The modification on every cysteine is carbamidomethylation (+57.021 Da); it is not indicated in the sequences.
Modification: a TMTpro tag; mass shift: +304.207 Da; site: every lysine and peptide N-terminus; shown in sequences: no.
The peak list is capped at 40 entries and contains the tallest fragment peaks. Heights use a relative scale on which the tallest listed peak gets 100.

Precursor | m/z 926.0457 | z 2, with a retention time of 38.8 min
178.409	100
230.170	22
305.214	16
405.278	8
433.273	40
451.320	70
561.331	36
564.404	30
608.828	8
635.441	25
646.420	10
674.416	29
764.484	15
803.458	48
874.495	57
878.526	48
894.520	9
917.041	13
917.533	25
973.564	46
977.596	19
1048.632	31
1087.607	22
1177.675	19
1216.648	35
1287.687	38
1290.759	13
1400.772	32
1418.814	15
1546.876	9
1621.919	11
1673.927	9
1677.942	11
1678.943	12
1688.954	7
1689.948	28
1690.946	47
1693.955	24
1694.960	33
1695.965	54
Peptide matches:
1. QQLEAVNEAIK [0.99]
Mods: only the fixed ones
Monoisotopic mass: 1850.0759 Da
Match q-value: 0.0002
Protein: Structural maintenance of chromosomes protein 2 (SMC2, O95347)
Taxon: Homo sapiens
Stretches of unproven order: none
Marked peaks: 305.214 [intact tag], 405.278 [a1], 433.273 [b1], 451.320 [y1], 561.331 [b2], 564.404 [y2], 635.441 [y3], 646.420 [a3], 674.416 [b3], 764.484 [y4], 803.458 [b4], 874.495 [b5], 878.526 [y5], 917.041 [parent-H2O++], 917.533 [parent-NH3++], 973.564 [b6], 977.596 [y6], 1048.632 [y7], 1087.607 [b7], 1177.675 [y8], 1216.648 [b8], 1287.687 [b9], 1290.759 [y9], 1400.772 [b10], 1418.814 [y10]

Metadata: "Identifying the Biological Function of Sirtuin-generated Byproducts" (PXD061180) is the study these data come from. The sample material stems from Homo sapiens. Experimental condition: strain: HCT116; material: cell lysate; extract: soluble fraction after 48-58 °C heat gradient; multiplexed treatments: water control, O-acetyl-ADP-ribose, ADP-ribose, nicotinamide, NAD, AMP (1 mM each). enzyme=trypsin. Run on Orbitrap Fusion Lumos, fragmented with HCD.